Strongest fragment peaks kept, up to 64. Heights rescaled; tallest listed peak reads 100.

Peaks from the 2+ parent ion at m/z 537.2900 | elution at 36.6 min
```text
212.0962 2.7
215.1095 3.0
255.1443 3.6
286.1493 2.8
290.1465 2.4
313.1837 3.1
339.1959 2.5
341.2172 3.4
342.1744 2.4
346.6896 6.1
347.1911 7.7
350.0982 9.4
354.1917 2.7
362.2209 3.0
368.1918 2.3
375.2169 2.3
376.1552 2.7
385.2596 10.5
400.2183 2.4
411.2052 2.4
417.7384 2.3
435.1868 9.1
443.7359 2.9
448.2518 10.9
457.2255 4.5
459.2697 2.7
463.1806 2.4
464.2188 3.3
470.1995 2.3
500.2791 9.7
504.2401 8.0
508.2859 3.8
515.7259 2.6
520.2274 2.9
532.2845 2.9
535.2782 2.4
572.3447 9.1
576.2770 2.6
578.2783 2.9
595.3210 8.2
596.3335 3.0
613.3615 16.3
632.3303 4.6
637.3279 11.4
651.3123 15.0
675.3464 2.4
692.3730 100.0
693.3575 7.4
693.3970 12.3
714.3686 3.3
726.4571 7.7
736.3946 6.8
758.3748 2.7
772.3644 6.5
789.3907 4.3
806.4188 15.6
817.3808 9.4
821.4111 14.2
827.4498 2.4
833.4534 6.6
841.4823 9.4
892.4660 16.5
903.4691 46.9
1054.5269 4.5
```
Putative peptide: GLPNPFTATR
Confidence: 0.99
Lower-ranked matches: none
Chemical formula: C48H76N14O14 | Theoretical neutral mass: 1072.5665 Da | Precursor error: -1.0 ppm | Intensity explained: 39% | Protein: Anthranilate synthase component II/para-aminobenzoate synthase glutamine amidotransferase component II (CCNA_01974, A0A0H3C7W3) | Residues the ladder does not order: G1-L2, T7-R10
Fragment matches:
  692.3730 y_6
  903.4691 y_8
  806.4188 y_7
  448.2518 y_4
  595.3210 y_5
  346.6896 y_6 2+
  789.3907 y_7-NH3
  675.3464 y_6-NH3

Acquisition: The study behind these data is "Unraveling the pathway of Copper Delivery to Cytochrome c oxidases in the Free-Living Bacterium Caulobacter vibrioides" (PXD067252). Origin (species): Caulobacter vibrioides NA1000. The sample: strain: NA1000; material: whole cells. Cleavage enzyme: trypsin. Spectrometer: timsTOF Pro.